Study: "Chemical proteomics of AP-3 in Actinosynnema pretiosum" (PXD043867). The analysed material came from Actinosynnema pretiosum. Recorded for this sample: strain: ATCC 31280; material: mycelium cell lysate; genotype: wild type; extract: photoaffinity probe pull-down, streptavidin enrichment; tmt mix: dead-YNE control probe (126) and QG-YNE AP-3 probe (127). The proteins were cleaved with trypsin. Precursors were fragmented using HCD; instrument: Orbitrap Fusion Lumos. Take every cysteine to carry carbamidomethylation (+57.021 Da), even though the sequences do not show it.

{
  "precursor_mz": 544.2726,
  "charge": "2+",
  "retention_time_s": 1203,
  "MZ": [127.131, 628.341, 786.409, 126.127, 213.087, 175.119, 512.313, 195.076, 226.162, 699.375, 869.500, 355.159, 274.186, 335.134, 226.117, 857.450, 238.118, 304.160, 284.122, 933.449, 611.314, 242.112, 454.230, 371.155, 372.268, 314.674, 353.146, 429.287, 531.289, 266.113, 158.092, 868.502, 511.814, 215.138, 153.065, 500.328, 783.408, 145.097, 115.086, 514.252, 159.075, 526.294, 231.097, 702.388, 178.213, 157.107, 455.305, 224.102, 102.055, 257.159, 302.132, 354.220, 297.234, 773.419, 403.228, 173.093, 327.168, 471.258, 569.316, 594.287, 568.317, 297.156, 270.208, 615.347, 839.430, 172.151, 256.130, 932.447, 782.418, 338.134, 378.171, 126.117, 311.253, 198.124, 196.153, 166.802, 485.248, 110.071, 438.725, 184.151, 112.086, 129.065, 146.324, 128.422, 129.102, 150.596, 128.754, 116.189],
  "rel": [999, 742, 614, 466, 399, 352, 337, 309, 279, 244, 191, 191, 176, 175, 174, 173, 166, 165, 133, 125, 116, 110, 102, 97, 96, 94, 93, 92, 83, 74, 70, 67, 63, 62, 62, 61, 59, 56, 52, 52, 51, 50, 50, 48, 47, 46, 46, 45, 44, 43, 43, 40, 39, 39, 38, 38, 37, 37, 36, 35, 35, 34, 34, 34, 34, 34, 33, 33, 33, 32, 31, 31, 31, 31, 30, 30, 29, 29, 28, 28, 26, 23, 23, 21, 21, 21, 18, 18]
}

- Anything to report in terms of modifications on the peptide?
  Yes, modified as follows: acetylation on the N-terminus.

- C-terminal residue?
  Arginine, i.e. R.

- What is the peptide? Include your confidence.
  [Acetyl]-STASAPQEVR
Confidence: 99%
Close rivals: nothing close

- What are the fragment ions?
  102.055 a1
112.086 immonium R-NH3
157.107 y1-H2O
158.092 y1-NH3
175.119 y1
213.087 b2-H2O
231.097 b2
238.118 internal SAP-H2O
256.130 internal SAP
257.159 y2-NH3
274.186 y2
284.122 b3-H2O
297.156 internal APQ
302.132 b3
314.674 y5++
327.168 internal ASAP
355.159 internal PQE
371.155 b4-H2O
403.228 y3
454.230 internal PQEV
531.289 y4
611.314 y5-NH3
628.341 y5
699.375 y6
786.409 y7
839.430 y8-H2O
857.450 y8

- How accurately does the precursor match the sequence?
  With a calculated m/z of 544.2726, the error comes to +0.1 ppm.

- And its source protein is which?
  Glutamate--tRNA ligase (gltX, A0AA45L4N0), residues 2 to 11.

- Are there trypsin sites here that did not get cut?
  None were missed.